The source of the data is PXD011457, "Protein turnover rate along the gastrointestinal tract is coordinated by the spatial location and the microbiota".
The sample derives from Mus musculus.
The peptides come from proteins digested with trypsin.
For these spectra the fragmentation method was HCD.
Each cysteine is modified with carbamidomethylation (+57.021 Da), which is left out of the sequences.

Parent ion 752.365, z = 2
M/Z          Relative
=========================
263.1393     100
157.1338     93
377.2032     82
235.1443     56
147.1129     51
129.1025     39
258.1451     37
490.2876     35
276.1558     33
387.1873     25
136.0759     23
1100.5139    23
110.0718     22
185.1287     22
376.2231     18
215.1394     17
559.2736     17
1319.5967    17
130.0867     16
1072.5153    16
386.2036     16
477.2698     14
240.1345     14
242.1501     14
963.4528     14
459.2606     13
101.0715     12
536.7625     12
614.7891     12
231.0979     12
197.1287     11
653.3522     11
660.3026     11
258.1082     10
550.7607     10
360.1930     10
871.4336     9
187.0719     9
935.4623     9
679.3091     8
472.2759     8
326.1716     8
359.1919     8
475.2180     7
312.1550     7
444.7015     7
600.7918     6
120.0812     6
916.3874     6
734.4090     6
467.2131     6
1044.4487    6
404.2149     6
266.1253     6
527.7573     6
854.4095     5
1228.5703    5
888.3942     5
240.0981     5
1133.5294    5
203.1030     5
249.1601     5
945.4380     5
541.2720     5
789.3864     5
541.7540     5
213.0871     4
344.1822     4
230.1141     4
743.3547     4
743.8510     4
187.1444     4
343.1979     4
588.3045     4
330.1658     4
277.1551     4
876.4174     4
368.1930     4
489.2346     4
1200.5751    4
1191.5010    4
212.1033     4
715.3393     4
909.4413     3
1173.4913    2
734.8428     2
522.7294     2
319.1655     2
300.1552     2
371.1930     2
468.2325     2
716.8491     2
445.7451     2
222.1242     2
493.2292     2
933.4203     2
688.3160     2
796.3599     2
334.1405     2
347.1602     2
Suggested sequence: AIGEFDRSSHQEK
Probability correct: 99%
Other candidates: none
PTMs: none; Molecular formula: C63H98N20O23; Calculated monoisotopic mass: 1502.7114 Da; Matched intensity: 51%; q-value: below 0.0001; Residues the ladder does not order: F5-D6
Ion assignments:
101.07,immonium Q
110.07,immonium H
120.08,immonium F
129.10,y1-H2O
130.09,y1-NH3
147.11,y1
157.13,a2
185.13,b2
187.07,int GE
230.11,int QE-CO
240.10,int QE-H2O
242.15,b3
258.11,int QE
258.15,y2-H2O
266.13,int HQ
276.16,y2
300.16,int IGE
334.14,int GEF
343.20,a4
371.19,b4
386.20,y3-H2O
387.19,y3-NH3
404.21,y3
468.23,int RSSH
541.27,y4
541.75,b10-H2O++
550.76,b10++
614.79,b11++
660.30,y11++
679.31,b12++
715.34,y6
716.85,y12++
743.35,prec-H2O++
743.85,prec-NH3++
789.39,b7
854.41,y7-NH3
871.43,y7
876.42,b8
935.46,a9
945.44,b9-H2O
963.45,b9
1072.52,a10
1100.51,b10
1133.53,y9
1200.58,a11
1228.57,b11
1319.60,y11